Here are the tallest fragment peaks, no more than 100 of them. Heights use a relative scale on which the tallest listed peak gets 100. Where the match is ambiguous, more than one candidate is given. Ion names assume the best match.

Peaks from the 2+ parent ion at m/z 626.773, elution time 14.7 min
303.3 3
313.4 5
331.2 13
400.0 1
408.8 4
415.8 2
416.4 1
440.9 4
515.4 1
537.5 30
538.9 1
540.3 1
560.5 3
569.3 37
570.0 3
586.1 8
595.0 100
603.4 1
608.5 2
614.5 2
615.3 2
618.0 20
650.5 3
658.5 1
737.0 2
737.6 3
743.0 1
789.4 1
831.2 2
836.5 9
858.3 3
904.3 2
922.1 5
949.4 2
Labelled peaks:
y9++	569.3
p-H2O++	618.0
y2	331.2
b8	922.1
y2-H2O	313.4
y6++	440.9
y4-H2O	614.5
Call: DGAETM[+15.9949]WDRR, 0.90
Molecular formula: C50H77N17O19S | Theoretical neutral mass: 1251.5302 Da | Bonds covered: 3 of 9 | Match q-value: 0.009 | Observed mass: 1251.531 Da

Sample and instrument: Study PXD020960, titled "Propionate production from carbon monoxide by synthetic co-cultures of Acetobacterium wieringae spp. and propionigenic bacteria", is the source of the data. Species listed for the study: Acetobacterium wieringae and Anaerotignum neopropionicum DSM 3847. Proteins were digested with trypsin. Recorded with CID fragmentation (instrument: LTQ Orbitrap). The fragment scans are low resolution (about ±0.5 m/z).